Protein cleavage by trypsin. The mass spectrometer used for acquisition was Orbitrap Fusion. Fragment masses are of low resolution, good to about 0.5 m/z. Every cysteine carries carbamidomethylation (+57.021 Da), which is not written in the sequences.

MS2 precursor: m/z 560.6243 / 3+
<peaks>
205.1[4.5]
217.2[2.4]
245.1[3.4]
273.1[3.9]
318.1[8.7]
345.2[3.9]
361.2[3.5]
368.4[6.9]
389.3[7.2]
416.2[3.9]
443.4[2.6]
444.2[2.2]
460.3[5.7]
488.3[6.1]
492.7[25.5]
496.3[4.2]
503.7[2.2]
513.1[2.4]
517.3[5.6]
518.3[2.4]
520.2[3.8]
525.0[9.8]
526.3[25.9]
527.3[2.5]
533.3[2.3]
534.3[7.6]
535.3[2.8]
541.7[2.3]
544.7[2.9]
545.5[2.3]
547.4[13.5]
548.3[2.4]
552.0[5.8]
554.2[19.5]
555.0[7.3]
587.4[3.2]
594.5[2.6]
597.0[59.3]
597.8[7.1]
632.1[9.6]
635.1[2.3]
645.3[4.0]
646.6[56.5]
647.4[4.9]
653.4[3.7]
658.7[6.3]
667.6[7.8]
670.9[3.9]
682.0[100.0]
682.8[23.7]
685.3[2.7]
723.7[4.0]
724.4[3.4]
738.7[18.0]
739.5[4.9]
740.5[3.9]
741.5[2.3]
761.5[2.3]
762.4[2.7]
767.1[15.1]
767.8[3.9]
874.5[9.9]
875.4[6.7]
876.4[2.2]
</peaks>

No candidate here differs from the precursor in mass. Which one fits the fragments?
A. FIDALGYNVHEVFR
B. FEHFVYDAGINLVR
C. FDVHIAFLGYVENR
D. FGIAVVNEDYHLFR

Option D, FGIAVVNEDYHLFR. b and y ion matches: 1 for A, 4 for B, 5 for C and 12 for D.

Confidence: very strong
Fragment assignments: 205.1 -> b2 | 318.1 -> b3 | 389.3 -> b4 | 488.3 -> b5 | 492.7 -> y12^3+ | 547.4 -> y8^2+ | 587.4 -> b6 | 597.0 -> y9^2+ | 646.6 -> y10^2+ | 682.0 -> y11^2+ | 738.7 -> y12^2+ | 767.1 -> y13^2+